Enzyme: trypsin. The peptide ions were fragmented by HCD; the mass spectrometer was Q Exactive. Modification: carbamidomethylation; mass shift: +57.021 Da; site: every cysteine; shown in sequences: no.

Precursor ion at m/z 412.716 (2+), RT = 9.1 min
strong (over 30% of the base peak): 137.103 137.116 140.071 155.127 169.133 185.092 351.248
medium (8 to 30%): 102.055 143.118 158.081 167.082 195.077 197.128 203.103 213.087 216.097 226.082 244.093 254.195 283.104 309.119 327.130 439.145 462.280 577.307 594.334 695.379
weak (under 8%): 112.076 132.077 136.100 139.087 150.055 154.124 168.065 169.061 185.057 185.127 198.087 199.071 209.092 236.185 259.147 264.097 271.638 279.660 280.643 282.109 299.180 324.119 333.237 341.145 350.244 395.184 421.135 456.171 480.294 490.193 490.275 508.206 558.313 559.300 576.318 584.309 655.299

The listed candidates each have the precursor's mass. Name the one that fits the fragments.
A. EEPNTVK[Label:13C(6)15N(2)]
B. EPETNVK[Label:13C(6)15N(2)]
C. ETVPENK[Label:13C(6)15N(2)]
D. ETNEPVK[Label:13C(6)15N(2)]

Candidate D. Count of matched b and y ions: 3 for A, 3 for B, 3 for C and 6 for D.

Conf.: 99%
Fragment annotation: 155.127 is y1, 254.195 is y2, 351.248 is y3, 480.294 is y4, 594.334 is y5, 695.379 is y6, 137.116 is y1-H2O, 236.185 is y2-H2O, 333.237 is y3-H2O, 462.280 is y4-H2O, 576.318 is y5-H2O, 577.307 is y5-NH3, 213.087 is b2-H2O, 327.130 is b3-H2O, 456.171 is b4-H2O, 102.055 is a1, 203.103 is a2, 341.145 is internal-NEP